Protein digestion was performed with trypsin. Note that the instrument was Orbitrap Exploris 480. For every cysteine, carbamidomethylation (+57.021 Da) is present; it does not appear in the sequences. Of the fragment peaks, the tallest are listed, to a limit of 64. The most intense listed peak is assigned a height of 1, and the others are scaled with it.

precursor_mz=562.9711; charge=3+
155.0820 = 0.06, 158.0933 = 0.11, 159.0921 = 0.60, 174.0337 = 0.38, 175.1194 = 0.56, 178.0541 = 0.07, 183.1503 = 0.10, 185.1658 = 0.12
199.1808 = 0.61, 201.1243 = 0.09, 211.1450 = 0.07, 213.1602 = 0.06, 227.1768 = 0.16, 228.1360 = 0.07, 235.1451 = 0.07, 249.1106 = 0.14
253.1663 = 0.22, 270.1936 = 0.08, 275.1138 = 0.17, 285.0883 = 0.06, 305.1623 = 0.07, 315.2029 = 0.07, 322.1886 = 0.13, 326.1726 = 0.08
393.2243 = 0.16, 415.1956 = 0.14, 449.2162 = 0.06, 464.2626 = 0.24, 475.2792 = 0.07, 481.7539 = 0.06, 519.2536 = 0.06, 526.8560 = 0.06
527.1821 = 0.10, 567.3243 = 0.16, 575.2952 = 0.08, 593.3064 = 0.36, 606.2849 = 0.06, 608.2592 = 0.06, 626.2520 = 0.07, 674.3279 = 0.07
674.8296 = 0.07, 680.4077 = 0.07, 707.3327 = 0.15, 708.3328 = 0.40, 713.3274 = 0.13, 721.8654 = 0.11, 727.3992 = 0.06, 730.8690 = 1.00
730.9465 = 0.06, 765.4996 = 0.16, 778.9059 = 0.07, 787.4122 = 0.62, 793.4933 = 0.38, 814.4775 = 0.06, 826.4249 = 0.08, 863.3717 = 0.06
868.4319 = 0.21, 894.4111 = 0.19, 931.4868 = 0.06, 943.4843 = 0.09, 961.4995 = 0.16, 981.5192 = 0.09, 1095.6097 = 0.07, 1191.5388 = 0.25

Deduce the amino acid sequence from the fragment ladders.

The precursor ion (m/z 562.9711, charge 3+) has a neutral mass of 1685.891 Da.

y series | from C-terminus | start H2O + H+ (19.018):
y1 175.1194: +156.1016 = R
y2 322.1886: +147.0692 = F
y3 393.2243: +71.0357 = A
y4 464.2626: +71.0383 = A
y5 593.3064: +129.0438 = E
y6 708.3328: +115.0264 = D
y7 894.4111: +186.0783 = W
y? 1191.5388: +297.1277 = residues not identified by this step
Delta (MH+ - last y): 495.36 = residues not identified by this step

With a proton (1.007) as the starting point, the b ladder from the N-terminus reads:
b2 227.1768: +226.1695 = a gap consistent with L/I + L/I
b? 793.4933: +566.3165 = residues not identified by this step

Given the precursor mass, the b ion at 227.1768 and the y ion at 1191.5388 break bonds that are 269.19 apart: a gap consistent with L/I + R

Combined: <226.1695><269.19><297.1277>WDEAAFR. These steps give only the mass of each gap.

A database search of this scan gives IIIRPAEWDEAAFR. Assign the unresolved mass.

226.1695 Da is II, whose residues add up to 226.168.
269.19 Da is IR, whose residues add up to 269.185.
297.1277 Da is PAE, whose residues add up to 297.132.
Total: 1685.889 Da calculated, 1685.891 Da from the precursor.

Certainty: 0.99
Peak identities:
158.09 → y1-17
159.09 → imm W
175.12 → y1
199.18 → a2
227.18 → b2
270.19 → internal IR
305.16 → y2-17
322.19 → y2
393.22 → y3
464.26 → y4
575.30 → y5-18
593.31 → y5
674.33 → y11^2
674.83 → y11^2 iso1
708.33 → y6
721.87 → y12-18^2
730.87 → y12^2
765.50 → a7
778.91 → y13-17^2
787.41 → y13^2
793.49 → b7
894.41 → y7
1191.54 → y10